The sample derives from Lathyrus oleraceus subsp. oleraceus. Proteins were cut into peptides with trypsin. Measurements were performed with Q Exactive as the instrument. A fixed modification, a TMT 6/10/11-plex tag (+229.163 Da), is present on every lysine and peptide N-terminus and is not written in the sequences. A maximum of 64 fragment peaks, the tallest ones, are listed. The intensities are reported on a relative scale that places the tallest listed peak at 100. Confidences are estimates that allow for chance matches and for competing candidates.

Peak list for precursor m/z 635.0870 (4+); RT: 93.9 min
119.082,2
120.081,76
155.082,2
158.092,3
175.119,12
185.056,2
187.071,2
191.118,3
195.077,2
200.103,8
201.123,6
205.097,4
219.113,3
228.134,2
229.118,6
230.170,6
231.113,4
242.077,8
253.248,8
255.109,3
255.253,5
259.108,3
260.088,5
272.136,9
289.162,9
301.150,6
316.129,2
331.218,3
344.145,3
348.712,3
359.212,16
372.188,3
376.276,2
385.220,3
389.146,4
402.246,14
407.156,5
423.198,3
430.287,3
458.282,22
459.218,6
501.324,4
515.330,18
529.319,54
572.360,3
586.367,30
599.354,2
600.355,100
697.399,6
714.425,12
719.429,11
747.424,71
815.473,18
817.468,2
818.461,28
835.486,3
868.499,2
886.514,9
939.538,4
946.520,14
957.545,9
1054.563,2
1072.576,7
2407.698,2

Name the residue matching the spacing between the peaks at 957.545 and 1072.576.
A difference of 115.031 is observed; it matches aspartate (D), residue mass 115.027.

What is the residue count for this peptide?
Number of residues: 22.

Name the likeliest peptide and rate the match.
{"EVAAFAQFGSDLDAATQALLNR": "confident, 99%"}

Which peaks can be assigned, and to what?
120.081 = imm. F, 158.092 = y1-NH3, 175.119 = y1, 187.071 = internal DA, 191.118 = internal AF-CO, 200.103 = internal AQ, 201.123 = internal DL-CO, 205.097 = internal FG, 219.113 = internal AF, 228.134 = internal LN, 229.118 = internal DL, 230.170 = whole tag, 242.077 = internal GSD-H2O, 260.088 = internal GSD, 272.136 = y2-NH3, 289.162 = y2, 301.150 = internal ATQ, 331.218 = a1, 344.145 = internal DLD, 359.212 = b1, 372.188 = internal AATQ, 385.220 = y3-NH3, 402.246 = y3, 407.156 = internal FGSD, 430.287 = a2, 458.282 = b2, 501.324 = a3, 515.330 = y4, 529.319 = b3, 572.360 = a4, 586.367 = y5, 600.355 = b4, 697.399 = y6-NH3, 714.425 = y6, 719.429 = a5, 747.424 = b5, 815.473 = y7, 818.461 = b6, 868.499 = y8-H2O, 886.514 = y8, 939.538 = y9-H2O, 946.520 = b7, 957.545 = y9, 1054.563 = y10-H2O, 1072.576 = y10

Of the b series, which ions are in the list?
b1, b2, b3, b4, b5, b6 and b7.

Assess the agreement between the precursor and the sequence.
The deviation from the calculated m/z of 635.0854 is +2.5 ppm.

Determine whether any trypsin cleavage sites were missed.
Zero.

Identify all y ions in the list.
y1, y2, y3, y4, y5, y6, y7, y8, y9 and y10.